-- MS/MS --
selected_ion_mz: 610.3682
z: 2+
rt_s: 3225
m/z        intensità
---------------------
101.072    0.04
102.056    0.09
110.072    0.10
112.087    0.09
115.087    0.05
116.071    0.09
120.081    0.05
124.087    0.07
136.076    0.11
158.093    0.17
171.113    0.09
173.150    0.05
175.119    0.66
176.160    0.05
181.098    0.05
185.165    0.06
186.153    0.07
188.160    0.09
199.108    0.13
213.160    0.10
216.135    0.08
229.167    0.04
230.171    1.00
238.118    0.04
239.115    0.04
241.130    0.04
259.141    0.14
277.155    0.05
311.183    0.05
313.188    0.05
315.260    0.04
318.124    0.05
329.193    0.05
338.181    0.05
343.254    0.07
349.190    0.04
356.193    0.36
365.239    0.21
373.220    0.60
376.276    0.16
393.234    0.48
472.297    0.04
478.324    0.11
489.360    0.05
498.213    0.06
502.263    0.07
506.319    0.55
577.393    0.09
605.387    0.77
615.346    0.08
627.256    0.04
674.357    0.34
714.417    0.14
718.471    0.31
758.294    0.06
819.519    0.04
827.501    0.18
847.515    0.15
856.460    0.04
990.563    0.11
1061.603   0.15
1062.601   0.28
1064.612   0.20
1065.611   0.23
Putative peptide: [TMT6plex]-YIVIEPTR (prob. 99%)
Mods: a TMT 6/10/11-plex tag on the N-terminus | Calculated mass: 1218.7175 Da | Precursor mass error: +3.5 ppm | Observed mass: 1218.722 Da | Order not shown by the fragments: P6-T7
Matched peaks: y1 +R at 175.12, y3 +PT at 373.22, y4 +E at 502.26, y5 +I at 615.35, y6 +V at 714.42, y7 +I at 827.50, b1 +[TMT6plex]-Y at 393.23, b2 +I at 506.32, b3 +V at 605.39, b4 +I at 718.47, b5 +E at 847.52, y1-NH3 at 158.09, y2-NH3 at 259.14, y3-NH3 at 356.19, a1 at 365.24, a2 at 478.32, a3 at 577.39, a5 at 819.52, int(PT-CO) at 171.11, int(PT-H2O) at 181.10, int(IV-CO) at 185.17, int(PT) at 199.11, int(IV) at 213.16, immonium E at 102.06, immonium R-NH3 at 112.09, immonium Y at 136.08, whole tag at 230.17

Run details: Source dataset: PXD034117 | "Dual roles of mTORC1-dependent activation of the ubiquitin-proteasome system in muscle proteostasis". Sample: Mus musculus. Sample conditions: material: skeletal muscle. Proteins were proteolysed with trypsin. Note that the instrument was Q Exactive HF.